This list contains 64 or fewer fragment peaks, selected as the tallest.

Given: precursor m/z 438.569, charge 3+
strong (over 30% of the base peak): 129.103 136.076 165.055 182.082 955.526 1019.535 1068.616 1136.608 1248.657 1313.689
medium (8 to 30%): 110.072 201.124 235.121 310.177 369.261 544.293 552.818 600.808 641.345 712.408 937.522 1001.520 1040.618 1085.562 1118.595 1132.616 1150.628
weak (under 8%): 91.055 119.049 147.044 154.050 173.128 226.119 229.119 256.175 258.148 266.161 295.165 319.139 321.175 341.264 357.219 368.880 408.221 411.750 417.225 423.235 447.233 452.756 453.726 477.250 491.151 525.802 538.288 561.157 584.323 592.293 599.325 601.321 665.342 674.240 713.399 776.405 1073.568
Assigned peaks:
136.076: imm Y
173.128: a2
182.082: y1
201.124: b2
295.165: y2
452.756: b8^2+
538.288: y4
592.293: y10-17^2+
600.808: y10^2+
712.408: b7-64
776.405: b7
1001.520: b9-18
1019.535: b9
1068.616: b10-64
1132.616: b10
1136.608: y10-64
1313.689: precursor
Match: LSRM[Oxidation]SGKKDLY, 0.99
Mods: oxidation on M4; Calculated mass: 1312.6809 Da; Matched intensity: 52%; From protein: Serpin H1 (SERPINH1, P50454); Residues: 337-347; Taxon: Homo sapiens; Measured neutral mass: 1312.685 Da

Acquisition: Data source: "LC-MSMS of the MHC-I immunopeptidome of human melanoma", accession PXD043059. This one is from Homo sapiens. The sample: extract: MHC class I immunoprecipitated peptides. Enzyme: none (no digestion step). The mass spectrometer was orbitrap.